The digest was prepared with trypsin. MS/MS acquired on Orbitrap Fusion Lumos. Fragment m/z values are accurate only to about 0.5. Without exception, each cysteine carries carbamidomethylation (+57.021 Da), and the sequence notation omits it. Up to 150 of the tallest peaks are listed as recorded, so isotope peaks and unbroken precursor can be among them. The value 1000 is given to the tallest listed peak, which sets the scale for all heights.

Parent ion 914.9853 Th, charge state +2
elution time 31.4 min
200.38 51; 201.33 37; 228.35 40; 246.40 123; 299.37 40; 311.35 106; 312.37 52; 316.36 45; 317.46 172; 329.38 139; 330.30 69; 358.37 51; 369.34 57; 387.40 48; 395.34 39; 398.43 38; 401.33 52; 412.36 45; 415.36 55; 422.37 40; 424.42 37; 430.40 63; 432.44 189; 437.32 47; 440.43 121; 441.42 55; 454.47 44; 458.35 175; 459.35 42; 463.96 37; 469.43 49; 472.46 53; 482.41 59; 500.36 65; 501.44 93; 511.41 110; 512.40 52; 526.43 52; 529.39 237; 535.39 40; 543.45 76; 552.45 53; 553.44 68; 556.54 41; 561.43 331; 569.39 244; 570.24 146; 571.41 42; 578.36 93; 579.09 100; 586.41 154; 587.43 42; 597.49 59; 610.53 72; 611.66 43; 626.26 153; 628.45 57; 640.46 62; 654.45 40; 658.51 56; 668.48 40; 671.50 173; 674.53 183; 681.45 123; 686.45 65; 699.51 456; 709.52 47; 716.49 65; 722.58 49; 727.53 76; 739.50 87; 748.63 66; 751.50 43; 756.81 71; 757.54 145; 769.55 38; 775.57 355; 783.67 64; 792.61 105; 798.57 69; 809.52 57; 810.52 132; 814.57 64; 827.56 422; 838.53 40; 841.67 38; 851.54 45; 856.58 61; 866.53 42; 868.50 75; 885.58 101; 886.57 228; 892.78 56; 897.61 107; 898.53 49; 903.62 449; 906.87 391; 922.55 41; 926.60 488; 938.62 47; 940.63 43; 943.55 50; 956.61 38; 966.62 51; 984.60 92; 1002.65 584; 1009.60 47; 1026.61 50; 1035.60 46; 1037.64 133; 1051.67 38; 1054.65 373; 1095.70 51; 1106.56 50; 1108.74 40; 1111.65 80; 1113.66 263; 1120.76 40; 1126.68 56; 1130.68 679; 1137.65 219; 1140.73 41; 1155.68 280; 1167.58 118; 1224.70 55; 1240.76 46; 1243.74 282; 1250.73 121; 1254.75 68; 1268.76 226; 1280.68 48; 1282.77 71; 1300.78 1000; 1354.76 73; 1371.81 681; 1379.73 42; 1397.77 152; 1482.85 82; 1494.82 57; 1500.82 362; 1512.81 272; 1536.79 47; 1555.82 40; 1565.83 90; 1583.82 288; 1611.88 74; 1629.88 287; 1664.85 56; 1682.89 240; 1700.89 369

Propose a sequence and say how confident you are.
1. KAEEAGLQVQTIEDAVK (99%)

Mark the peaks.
{"1300.78": "y12", "1371.81": "y13", "1130.68": "y10", "1002.65": "y9", "926.60": "b9", "699.51": "b7", "903.62": "y8", "827.56": "b8", "906.87": "precursor-NH3(2+)", "1054.65": "b10", "1700.89": "y16", "1500.82": "y14", "775.57": "y7", "561.43": "y5", "1583.82": "b15", "1629.88": "y15", "1243.74": "y11", "1155.68": "b11", "1512.81": "b14", "1113.66": "y10-NH3", "569.39": "b6-NH3", "1682.89": "b16", "529.39": "b5", "886.57": "y8-NH3", "1268.76": "b12", "1137.65": "b11-H2O", "432.44": "y4", "674.53": "y6", "458.35": "b4", "671.50": "a7", "317.46": "y3", "586.41": "b6", "1397.77": "b13", "329.38": "b3", "1037.64": "b10-NH3", "810.52": "b8-NH3", "681.45": "b7-H2O", "246.40": "y2", "1250.73": "b12-H2O", "440.43": "b4-H2O", "511.41": "b5-H2O", "311.35": "b3-H2O", "792.61": "b15(2+)", "885.58": "y8-H2O", "501.44": "a5", "578.36": "b11(2+)", "984.60": "y9-H2O", "1565.83": "b15-H2O", "1482.85": "y14-H2O", "543.45": "y5-H2O", "1611.88": "y15-H2O", "1354.76": "y13-NH3", "1282.77": "y12-H2O", "430.40": "a4", "809.52": "b8-H2O", "1494.82": "b14-H2O", "1664.85": "b16-H2O", "415.36": "y4-NH3", "1026.61": "a10", "1240.76": "a12", "459.35": "b4 isotope", "1379.73": "b13-H2O", "587.43": "b6 isotope", "299.37": "y3-H2O"}